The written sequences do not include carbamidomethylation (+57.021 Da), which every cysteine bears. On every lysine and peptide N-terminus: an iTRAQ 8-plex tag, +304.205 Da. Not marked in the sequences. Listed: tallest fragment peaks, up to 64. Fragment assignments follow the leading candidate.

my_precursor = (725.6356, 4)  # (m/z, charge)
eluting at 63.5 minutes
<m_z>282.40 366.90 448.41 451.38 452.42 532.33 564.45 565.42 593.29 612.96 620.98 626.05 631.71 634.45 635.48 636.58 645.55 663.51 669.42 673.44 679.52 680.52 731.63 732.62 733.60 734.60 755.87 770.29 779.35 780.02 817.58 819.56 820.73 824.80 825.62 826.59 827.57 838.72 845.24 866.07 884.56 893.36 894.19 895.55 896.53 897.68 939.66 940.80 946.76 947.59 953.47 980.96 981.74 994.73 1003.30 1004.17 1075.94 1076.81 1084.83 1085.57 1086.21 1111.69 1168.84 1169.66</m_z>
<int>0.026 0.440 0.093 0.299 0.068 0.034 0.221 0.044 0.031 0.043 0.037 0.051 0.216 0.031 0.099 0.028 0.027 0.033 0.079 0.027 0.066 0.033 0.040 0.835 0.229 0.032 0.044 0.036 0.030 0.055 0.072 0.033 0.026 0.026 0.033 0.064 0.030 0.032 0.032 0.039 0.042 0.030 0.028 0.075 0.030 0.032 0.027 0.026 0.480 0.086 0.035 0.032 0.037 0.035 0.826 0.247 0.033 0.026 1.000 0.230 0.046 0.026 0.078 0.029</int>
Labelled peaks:
ion	m/z
y1 +K	451.38
y2 +L	564.45
y3 +A	635.48
y4 +P	732.62
y4++	366.90
y5++ +Y	448.41
y11++	838.72
b2 +VQ	532.33
b3 +F	679.52
b4 +F	826.59
b5 +I	939.66
b7 +GD	1111.69
b13++	946.76
b14++ +L	1003.30
b15++ +Y	1084.83
y1 isotope	452.42
y2 isotope	565.42
y3 isotope	636.58
b3 isotope	680.52
y4 isotope	733.60
b4 isotope	827.57
Sequence: VQFFIGDLCNQQDLYPALK and a sodium ion in place of a proton (+21.982 Da), position not fixed by the fragments (0.90)

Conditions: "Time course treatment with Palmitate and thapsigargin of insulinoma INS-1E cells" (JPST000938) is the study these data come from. Sample organism: Rattus rattus. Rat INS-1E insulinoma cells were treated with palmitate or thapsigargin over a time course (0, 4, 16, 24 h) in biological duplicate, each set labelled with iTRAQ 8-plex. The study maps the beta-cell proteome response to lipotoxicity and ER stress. Sample conditions: material: INS-1E insulinoma cells; strain: INS-1E. Cleavage enzyme: trypsin. The instrument in this experiment was LTQ Orbitrap Velos; ions were fragmented by CID. Expect fragment mass errors of up to 0.5 m/z.